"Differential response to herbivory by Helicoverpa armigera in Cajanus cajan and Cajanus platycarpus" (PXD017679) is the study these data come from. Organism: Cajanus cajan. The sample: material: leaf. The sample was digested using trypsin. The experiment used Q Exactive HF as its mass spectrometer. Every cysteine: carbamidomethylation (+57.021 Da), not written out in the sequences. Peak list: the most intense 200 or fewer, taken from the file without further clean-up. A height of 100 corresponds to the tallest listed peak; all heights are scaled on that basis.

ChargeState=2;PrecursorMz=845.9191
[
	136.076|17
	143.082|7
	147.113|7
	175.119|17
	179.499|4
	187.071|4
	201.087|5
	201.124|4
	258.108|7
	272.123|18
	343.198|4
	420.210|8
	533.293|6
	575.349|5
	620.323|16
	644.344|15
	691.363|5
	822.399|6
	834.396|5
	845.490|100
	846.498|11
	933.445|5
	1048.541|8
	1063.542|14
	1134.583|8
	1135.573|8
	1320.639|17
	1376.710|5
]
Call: AAEVGEALQMASIGDTK
Certainty: almost certain, 99%
PTMs: none
Elemental formula: C70H119N19O27S
Theoretical neutral mass: 1689.8244 Da
Mass error: -0.4 ppm
Intensity explained: 39%
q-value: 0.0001
Protein match: Uncharacterized protein (KK1_039631, A0A151R962)
Residues: 280-296
What each peak is: b3 272.123; y13 1320.639; y6 620.323; y10 1063.542; y11 1134.583; y4 420.210; y1 147.113; b2 143.082; internal-GEA 258.108; y5 533.293; y8 822.399; y7 691.363; internal-AE 201.087; internal-GE 187.071; internal-SI 201.124